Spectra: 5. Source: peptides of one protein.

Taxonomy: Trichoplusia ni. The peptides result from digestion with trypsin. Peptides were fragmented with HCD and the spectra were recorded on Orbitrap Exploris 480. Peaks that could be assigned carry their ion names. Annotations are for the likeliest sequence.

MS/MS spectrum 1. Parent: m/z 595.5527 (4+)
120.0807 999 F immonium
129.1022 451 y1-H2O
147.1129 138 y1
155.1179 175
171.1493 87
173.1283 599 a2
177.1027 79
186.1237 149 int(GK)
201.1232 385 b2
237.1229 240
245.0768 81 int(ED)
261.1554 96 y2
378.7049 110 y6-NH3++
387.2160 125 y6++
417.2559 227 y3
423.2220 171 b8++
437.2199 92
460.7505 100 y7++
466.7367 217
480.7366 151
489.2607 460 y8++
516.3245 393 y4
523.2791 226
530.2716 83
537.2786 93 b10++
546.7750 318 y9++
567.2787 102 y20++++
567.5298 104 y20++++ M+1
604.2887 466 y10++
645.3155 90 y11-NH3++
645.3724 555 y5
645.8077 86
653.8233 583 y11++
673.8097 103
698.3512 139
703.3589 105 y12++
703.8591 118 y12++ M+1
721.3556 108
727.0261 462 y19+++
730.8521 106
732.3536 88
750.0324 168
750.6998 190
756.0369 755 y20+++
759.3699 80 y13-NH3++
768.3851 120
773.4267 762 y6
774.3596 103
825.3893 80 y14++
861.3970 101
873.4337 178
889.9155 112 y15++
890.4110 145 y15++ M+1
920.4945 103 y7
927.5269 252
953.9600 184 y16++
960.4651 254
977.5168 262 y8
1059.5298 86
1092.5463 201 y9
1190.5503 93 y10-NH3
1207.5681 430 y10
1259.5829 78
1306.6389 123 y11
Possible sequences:
#1 LSSGKKEDEVVDDGFQEVRNK - secure

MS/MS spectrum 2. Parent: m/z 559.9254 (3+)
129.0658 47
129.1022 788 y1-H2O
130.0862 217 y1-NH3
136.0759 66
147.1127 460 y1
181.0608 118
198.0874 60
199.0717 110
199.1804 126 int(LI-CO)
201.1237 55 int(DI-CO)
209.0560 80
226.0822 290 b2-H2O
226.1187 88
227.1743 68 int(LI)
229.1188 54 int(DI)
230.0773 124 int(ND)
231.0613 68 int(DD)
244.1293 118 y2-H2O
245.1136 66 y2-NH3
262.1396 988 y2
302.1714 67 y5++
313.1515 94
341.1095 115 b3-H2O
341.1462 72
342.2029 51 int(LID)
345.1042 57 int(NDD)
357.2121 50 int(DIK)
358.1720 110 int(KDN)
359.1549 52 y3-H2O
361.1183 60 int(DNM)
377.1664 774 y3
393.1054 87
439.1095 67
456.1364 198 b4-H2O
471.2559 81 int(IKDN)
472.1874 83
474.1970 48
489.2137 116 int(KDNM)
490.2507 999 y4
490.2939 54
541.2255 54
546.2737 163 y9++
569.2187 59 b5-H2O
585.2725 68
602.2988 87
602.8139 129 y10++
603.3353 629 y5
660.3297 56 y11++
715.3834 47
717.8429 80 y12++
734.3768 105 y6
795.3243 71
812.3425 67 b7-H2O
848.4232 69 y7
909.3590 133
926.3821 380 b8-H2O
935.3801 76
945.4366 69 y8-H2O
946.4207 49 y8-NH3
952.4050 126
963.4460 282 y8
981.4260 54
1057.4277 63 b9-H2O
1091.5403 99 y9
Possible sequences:
#1 ENDDIKDNMLIDDK - secure

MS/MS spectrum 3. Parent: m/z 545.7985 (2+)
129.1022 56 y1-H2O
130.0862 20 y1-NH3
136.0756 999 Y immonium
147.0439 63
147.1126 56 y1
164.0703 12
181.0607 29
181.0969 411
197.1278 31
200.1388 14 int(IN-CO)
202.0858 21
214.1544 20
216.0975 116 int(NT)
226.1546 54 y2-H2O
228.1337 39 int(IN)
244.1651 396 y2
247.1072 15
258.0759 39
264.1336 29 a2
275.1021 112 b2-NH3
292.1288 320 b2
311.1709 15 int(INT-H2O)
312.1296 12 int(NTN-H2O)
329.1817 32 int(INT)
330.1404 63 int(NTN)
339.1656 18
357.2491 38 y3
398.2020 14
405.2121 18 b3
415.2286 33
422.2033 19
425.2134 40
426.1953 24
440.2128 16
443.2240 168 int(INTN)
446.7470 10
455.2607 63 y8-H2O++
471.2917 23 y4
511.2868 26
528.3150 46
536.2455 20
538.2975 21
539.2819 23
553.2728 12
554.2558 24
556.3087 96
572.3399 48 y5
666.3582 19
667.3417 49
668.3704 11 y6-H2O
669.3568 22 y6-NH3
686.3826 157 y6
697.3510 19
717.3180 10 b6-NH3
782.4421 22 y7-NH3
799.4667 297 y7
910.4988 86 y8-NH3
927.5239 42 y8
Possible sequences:
#1 YQINTNIPK - secure

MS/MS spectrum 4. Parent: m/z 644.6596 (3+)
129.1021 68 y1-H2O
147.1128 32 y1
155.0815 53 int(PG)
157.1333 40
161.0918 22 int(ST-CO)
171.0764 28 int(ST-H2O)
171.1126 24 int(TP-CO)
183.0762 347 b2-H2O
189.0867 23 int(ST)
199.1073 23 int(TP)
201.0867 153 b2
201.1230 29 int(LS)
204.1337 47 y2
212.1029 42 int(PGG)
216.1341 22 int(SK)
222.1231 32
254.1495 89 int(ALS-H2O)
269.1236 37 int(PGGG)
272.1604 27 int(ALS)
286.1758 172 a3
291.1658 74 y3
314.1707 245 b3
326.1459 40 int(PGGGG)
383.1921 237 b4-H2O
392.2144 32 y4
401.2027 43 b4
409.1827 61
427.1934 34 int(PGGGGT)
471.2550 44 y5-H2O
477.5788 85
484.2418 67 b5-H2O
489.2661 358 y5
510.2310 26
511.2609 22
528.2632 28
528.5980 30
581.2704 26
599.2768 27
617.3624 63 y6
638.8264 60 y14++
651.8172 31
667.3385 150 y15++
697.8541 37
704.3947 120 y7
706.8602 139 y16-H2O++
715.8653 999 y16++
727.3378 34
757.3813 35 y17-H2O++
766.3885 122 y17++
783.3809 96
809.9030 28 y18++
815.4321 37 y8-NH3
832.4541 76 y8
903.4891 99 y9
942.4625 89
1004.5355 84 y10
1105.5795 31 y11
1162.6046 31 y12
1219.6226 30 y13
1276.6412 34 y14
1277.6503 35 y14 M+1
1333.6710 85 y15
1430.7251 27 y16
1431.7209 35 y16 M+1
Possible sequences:
#1 [Acetyl]-SALSTPGGGGTTAQSKPTSGK - secure

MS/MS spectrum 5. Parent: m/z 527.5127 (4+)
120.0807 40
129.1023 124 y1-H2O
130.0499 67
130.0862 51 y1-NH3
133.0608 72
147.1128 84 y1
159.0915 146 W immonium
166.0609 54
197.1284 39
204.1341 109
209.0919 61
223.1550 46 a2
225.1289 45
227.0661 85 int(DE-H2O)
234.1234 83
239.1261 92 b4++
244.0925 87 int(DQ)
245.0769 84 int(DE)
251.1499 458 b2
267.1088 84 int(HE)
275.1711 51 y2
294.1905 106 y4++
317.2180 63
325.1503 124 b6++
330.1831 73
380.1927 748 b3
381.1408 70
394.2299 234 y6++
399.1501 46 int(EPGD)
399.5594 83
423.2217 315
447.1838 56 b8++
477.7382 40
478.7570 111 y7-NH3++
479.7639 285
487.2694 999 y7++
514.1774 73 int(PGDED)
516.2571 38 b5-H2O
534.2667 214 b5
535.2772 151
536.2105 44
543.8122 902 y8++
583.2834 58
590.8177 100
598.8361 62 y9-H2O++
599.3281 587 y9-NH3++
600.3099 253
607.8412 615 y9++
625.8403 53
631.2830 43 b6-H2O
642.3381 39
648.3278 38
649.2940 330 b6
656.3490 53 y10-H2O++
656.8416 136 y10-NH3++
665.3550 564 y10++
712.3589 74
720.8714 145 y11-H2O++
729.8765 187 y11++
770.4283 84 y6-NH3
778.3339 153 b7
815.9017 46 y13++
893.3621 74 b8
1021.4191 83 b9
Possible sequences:
#1 LHEPGDEDQLWAERRQK - secure

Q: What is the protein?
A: Protein PRRC2C-like (LOC113493000, A0A7E5VE28).